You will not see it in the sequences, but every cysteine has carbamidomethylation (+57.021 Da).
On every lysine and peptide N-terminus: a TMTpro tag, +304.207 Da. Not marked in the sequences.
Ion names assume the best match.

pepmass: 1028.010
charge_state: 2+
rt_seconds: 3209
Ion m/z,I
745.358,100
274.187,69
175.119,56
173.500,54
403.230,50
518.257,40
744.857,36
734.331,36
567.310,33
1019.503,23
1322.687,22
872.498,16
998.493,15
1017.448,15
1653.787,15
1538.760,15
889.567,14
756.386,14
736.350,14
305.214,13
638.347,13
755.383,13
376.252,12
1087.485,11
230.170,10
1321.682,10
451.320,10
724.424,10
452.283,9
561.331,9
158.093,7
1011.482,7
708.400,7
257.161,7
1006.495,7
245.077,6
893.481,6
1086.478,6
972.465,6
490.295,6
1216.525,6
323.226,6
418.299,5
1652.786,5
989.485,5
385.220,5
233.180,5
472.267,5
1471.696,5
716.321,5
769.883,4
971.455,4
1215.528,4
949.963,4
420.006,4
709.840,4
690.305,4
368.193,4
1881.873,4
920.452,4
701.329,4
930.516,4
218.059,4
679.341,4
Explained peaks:
  175.119 y1 +R
  274.187 y2 +V
  403.230 y3 +E
  518.257 y4 +D
  734.331 y6 +TD
  1017.448 y9 +PAD
  744.857 y13++
  452.283 b1 +F
  567.310 b2 +D
  638.347 b3 +A
  1321.682 b9
  1652.786 b12 +TDD
  158.093 y1-NH3
  257.161 y2-NH3
  385.220 y3-H2O
  716.321 y6-H2O
  736.350 y13-NH3++
  1019.503 precursor-NH3++
  245.077 int. DE
  472.267 int. APFR
  305.214 whole tag
Peptide: FDAPFRPADTDDEVR
Match probability: 0.99
Other contenders: none found
Modified residues: only the fixed ones | Elemental formula: C84[13C]7H136N22[15N]2O30 | Monoisotopic mass: 2054.0030 Da | Backbone bonds with an ion: 9 of 14 | Taxon: Rattus norvegicus | Observed mass: 2054.005 Da | Stretches of unproven order: P4-R6, P7-D9, T10-D11

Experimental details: Sample origin: Rattus norvegicus. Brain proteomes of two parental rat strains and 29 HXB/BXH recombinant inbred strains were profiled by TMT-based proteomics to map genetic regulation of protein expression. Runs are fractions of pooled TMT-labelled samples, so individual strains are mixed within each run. Sample conditions: material: whole brain. Digest: trypsin. Instrument used: Orbitrap Fusion. Fragmentation used: HCD.